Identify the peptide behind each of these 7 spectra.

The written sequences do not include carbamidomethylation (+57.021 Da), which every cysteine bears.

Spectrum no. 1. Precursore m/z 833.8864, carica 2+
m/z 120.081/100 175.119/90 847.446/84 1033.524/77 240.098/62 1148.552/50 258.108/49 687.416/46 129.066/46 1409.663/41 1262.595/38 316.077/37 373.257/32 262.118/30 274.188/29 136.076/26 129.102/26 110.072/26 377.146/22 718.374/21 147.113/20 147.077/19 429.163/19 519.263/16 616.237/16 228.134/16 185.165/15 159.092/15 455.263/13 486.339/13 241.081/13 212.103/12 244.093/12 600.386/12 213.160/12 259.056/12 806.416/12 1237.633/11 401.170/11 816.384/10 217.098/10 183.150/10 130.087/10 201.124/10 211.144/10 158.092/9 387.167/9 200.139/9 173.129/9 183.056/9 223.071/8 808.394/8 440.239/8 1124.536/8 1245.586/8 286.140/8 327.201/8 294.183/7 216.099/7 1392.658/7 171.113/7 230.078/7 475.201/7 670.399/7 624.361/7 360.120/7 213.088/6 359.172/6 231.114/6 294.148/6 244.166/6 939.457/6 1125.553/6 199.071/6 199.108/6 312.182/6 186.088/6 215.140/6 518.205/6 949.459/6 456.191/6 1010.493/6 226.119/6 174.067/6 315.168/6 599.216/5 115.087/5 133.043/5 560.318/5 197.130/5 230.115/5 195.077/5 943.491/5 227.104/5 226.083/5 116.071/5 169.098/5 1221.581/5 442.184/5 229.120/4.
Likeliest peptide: EQFNDWCSNIVVR
Match confidence: 99%
Could also be: none found
Fragment annotation: 120.081 imm. F, 133.043 imm. C(cam), 158.092 y1-NH3, 159.092 imm. W, 175.119 y1, 185.165 internal-IV-CO, 200.139 internal-NI-CO, 213.160 internal-IV, 228.134 internal-NI, 230.078 internal-ND, 230.115 a2, 240.098 b2-H2O, 241.081 b2-NH3, 258.108 b2, 262.118 internal-FN, 274.188 y2, 315.168 internal-SNI, 327.201 internal-NIV, 373.257 y3, 377.146 internal-FND, 387.167 b3-H2O, 475.201 internal-CSNI, 486.339 y4, 600.386 y5, 616.237 b5-H2O, 687.416 y6, 847.446 y7, 1033.524 y8, 1148.552 y9, 1262.595 y10, 1409.663 y11

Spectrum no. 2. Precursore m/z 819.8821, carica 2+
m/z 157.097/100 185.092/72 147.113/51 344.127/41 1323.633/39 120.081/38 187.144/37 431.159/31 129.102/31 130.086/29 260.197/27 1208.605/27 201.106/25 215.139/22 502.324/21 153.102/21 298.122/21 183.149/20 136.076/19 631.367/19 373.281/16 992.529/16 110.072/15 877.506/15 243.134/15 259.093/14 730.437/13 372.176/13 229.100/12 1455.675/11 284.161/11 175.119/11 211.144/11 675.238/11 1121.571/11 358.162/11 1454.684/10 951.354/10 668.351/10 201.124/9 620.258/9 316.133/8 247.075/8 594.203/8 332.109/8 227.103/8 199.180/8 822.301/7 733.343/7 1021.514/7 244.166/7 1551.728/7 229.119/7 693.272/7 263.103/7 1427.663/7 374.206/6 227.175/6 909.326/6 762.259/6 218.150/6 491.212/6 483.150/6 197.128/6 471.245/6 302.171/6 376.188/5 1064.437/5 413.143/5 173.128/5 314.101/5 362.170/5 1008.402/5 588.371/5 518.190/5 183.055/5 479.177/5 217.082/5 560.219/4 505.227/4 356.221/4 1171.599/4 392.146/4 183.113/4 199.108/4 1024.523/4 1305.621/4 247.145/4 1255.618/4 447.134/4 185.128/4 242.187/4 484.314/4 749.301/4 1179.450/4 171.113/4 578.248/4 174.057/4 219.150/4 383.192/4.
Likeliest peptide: SPMDSEDFVEELIK
Match confidence: 99%
Could also be: none found
Fragment annotation: 120.081 imm. F, 129.102 y1-H2O, 130.086 y1-NH3, 147.113 y1, 157.097 a2, 185.092 b2, 199.180 internal-LI-CO, 201.106 internal-PM-CO, 201.124 internal-VE-CO, 215.139 internal-EL-CO, 217.082 internal-SE, 219.150 internal-FV-CO, 227.175 internal-LI, 229.100 internal-PM, 229.119 internal-VE, 242.187 y2-H2O, 243.134 internal-EL, 247.075 internal-MD, 247.145 internal-FV, 259.093 internal-EE, 260.197 y2, 263.103 internal-DF, 298.122 b3-H2O, 314.101 internal-DSE-H2O, 316.133 b3, 332.109 internal-DSE, 344.127 internal-PMD, 358.162 internal-VEE, 362.170 internal-DFV, 372.176 internal-EEL, 373.281 y3, 376.188 internal-FVE, 392.146 internal-EDF, 431.159 b4, 447.134 internal-DSED, 471.245 internal-VEEL, 479.177 internal-SEDF, 484.314 y4-H2O, 491.212 internal-EDFV, 502.324 y4, 505.227 internal-FVEE, 518.190 b5, 631.367 y5, 730.437 y6, 762.259 b7, 877.506 y7, 909.326 b8, 992.529 y8, 1008.402 b9, 1121.571 y9, 1208.605 y10, 1305.621 y11-H2O, 1323.633 y11, 1454.684 y12, 1455.675 y12 M+1, 1551.728 y13

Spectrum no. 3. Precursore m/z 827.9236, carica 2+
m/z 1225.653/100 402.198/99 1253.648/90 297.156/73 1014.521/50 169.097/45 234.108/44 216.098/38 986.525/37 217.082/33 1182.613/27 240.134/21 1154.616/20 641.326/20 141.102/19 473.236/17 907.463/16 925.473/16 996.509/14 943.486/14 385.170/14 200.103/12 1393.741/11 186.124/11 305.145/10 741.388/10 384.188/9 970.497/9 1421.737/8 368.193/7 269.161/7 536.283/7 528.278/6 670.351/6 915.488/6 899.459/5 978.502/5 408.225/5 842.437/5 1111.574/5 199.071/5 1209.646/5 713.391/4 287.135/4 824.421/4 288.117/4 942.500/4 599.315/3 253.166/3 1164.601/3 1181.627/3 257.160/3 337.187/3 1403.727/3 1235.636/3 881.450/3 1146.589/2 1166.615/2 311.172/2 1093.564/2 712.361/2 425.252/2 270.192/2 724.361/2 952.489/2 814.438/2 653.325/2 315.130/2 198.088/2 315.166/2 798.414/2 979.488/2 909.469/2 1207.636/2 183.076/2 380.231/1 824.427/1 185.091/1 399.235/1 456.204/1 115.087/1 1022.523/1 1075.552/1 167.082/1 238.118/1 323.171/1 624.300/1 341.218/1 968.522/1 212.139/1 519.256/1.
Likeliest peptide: IREEAAATTAPAAPAQS
Match confidence: 99%
Could also be: none found
Fragment annotation: 141.102 internal-AP-CO, 169.097 internal-AP, 200.103 internal-AQ, 216.098 y2-H2O, 217.082 y2-NH3, 234.108 y2, 240.134 internal-APA, 253.166 b2-NH3, 270.192 b2, 287.135 y3-H2O, 288.117 y3-NH3, 297.156 internal-PAQ, 305.145 y3, 311.172 internal-APAA, 315.166 internal-AAAT, 337.187 internal-PAAP, 368.193 internal-APAQ, 384.188 y4-H2O, 385.170 y4-NH3, 399.235 b3, 402.198 y4, 408.225 internal-PAAPA, 456.204 y5-NH3, 473.236 y5, 528.278 b4, 536.283 internal-PAAPAQ, 599.315 b5, 624.300 y7-NH3, 641.326 y7, 653.325 b6-NH3, 670.351 b6, 712.361 y8, 713.391 a7, 724.361 b7-NH3, 741.388 b7, 814.438 a8, 824.427 b8-H2O, 842.437 b8, 915.488 a9, 925.473 b9-H2O, 943.486 b9, 986.525 a10, 996.509 b10-H2O, 1014.521 b10, 1093.564 b11-H2O, 1111.574 b11, 1154.616 a12, 1164.601 b12-H2O, 1182.613 b12, 1225.653 a13, 1235.636 b13-H2O, 1253.648 b13, 1393.741 a15, 1403.727 b15-H2O, 1421.737 b15

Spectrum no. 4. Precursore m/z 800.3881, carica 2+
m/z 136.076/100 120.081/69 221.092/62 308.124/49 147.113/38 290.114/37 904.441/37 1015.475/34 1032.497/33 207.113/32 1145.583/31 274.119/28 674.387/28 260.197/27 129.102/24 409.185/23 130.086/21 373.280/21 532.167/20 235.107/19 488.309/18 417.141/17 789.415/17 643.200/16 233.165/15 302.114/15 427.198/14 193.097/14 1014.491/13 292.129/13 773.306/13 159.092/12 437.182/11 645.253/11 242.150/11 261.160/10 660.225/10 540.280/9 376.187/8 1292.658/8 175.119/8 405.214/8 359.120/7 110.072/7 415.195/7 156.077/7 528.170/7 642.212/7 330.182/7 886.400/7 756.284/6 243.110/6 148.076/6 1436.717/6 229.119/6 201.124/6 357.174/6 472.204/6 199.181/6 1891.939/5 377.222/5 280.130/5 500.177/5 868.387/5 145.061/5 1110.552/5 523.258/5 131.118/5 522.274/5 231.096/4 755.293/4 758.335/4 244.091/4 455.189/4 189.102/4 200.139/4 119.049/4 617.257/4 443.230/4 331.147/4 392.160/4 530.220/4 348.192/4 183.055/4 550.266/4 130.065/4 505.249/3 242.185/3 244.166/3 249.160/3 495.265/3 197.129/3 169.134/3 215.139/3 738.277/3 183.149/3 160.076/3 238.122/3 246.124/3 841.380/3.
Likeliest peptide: YGSFLQDDWDLLK
Match confidence: 99%
Could also be: none found
Fragment annotation: 120.081 imm. F, 129.102 y1-H2O, 130.086 y1-NH3, 136.076 imm. Y, 145.061 internal-GS, 147.113 y1, 159.092 imm. W, 193.097 a2, 201.124 internal-DL-CO, 207.113 internal-SF-CO, 221.092 b2, 229.119 internal-DL, 233.165 internal-FL-CO, 235.107 internal-SF, 242.150 internal-LQ, 242.185 y2-H2O, 244.091 internal-QD, 260.197 y2, 261.160 internal-FL, 274.119 internal-DW-CO, 280.130 a3, 290.114 b3-H2O, 292.129 internal-GSF, 302.114 internal-DW, 308.124 b3, 330.182 internal-SFL-H2O, 348.192 internal-SFL, 357.174 internal-LQD, 359.120 internal-QDD, 373.280 y3, 405.214 internal-GSFL, 415.195 internal-WDL, 417.141 internal-DDW, 427.198 a4, 437.182 b4-H2O, 455.189 b4, 472.204 internal-LQDD, 488.309 y4, 530.220 internal-DWDL, 532.167 internal-DDWD, 550.266 b5-H2O, 674.387 y5, 789.415 y6, 904.441 y7, 1014.491 y8-H2O, 1015.475 y8-NH3, 1032.497 y8, 1145.583 y9, 1292.658 y10, 1436.717 y12

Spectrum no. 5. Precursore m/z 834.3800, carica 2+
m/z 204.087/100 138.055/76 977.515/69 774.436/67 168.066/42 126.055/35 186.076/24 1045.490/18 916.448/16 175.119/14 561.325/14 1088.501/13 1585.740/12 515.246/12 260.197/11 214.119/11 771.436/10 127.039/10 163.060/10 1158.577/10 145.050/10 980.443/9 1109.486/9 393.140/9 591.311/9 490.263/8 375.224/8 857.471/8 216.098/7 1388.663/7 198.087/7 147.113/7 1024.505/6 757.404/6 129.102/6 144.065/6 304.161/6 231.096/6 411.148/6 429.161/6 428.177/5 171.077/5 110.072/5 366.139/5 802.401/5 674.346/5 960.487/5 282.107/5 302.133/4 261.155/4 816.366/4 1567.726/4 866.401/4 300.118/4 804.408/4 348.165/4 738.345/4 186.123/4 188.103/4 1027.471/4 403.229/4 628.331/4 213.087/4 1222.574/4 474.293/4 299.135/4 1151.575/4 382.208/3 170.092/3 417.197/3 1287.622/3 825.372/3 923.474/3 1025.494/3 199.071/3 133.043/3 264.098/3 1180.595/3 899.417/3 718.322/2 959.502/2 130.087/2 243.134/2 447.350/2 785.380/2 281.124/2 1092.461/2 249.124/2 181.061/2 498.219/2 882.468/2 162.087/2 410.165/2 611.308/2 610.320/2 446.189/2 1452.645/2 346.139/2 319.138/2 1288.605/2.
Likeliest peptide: QSTELENQM(ox)TSVER
Match confidence: 90%
Could also be: none found
Fragment annotation: 175.119 y1, 188.103 a2, 198.087 b2-H2O, 199.071 b2-NH3, 216.098 b2, 299.135 b3-H2O, 300.118 b3-NH3, 304.161 y2, 403.229 y3, 428.177 b4-H2O, 429.161 b4-NH3, 446.189 b4, 490.263 y4, 591.311 y5, 674.346 y6-CH4SO, 718.322 y12-NH3 2+, 738.345 y6, 802.401 y7-CH4SO, 825.372 prec-H2O 2+, 866.401 y7, 916.448 y8-CH4SO, 980.443 y8, 1045.490 y9-CH4SO, 1092.461 y9-NH3, 1109.486 y9, 1158.577 y10-CH4SO, 1222.574 y10, 1287.622 y11-CH4SO, 1388.663 y12-CH4SO

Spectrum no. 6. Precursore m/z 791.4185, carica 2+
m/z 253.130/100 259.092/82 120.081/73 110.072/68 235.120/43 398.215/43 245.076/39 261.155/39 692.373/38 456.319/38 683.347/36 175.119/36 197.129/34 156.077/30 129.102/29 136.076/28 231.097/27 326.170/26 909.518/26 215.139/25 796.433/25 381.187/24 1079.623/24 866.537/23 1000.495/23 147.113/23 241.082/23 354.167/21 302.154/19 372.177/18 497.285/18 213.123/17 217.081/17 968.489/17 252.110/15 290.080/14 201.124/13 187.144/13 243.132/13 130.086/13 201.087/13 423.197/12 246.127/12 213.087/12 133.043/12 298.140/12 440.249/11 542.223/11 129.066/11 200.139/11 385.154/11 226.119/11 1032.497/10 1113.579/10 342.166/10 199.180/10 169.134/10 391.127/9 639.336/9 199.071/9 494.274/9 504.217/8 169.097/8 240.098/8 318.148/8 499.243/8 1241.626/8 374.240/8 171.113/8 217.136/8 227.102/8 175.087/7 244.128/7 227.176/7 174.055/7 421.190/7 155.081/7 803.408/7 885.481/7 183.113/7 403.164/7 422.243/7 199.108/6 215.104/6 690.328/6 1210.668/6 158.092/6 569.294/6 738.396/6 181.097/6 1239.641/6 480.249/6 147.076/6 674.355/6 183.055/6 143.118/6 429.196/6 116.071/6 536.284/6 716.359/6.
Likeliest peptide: EEIMGLLIGEVHNK
Match confidence: 99%
Could also be: none found
Fragment annotation: 110.072 imm. H, 129.102 y1-H2O, 130.086 y1-NH3, 147.113 y1, 231.097 a2, 241.082 b2-H2O, 244.128 y2-NH3, 259.092 b2, 261.155 y2, 302.154 internal-IMG, 354.167 b3-H2O, 372.177 b3, 381.187 y3-NH3, 398.215 y3, 423.197 internal-GEVH, 497.285 y4, 542.223 b5-H2O, 683.347 y6, 796.433 y7, 909.518 y8, 1079.623 y10, 1210.668 y11

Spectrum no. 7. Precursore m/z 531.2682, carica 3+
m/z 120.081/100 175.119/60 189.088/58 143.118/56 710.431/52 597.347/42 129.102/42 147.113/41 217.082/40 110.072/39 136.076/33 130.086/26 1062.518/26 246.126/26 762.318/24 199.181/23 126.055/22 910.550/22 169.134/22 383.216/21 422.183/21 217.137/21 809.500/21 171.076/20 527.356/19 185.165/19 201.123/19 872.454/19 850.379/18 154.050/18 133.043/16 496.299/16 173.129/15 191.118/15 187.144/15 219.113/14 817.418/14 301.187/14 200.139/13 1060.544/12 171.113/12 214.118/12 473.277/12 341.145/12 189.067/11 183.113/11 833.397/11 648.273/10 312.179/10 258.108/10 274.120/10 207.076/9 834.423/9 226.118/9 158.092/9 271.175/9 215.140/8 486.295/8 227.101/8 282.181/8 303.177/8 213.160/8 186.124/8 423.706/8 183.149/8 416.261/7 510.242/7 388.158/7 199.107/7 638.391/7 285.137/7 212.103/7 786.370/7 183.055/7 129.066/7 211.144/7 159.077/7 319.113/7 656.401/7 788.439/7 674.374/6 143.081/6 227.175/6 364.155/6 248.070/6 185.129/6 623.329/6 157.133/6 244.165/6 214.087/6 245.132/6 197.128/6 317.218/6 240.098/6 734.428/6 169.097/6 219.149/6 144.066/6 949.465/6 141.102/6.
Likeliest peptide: SEFASCTVLTIAHR
Match confidence: 99%
Could also be: none found
Fragment annotation: 110.072 imm. H, 120.081 imm. F, 133.043 imm. C(cam), 158.092 y1-NH3, 175.119 y1, 189.088 a2, 217.082 b2, 312.179 y2, 364.155 b3, 383.216 y3, 496.299 y4, 597.347 y5, 710.431 y6, 809.500 y7, 910.550 y8

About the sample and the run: Organisms in this study: Spodoptera frugiperda and Trichoplusia ni. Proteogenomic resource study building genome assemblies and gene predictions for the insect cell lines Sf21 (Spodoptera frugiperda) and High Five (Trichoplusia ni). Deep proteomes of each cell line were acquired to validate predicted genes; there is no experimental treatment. Cell pellets lysed by sonication in RapiGest, reduced/alkylated, TCA precipitated, LysC/trypsin digested, HLB desalted, offline high-pH RP fractionation into 10 pooled fractions; nanoLC-MS/MS DDA HCD on Orbitrap Fusion Lumos. The protease here was trypsin. Processing: isotope clusters collapsed and converted to charge 1; other peaks left as measured.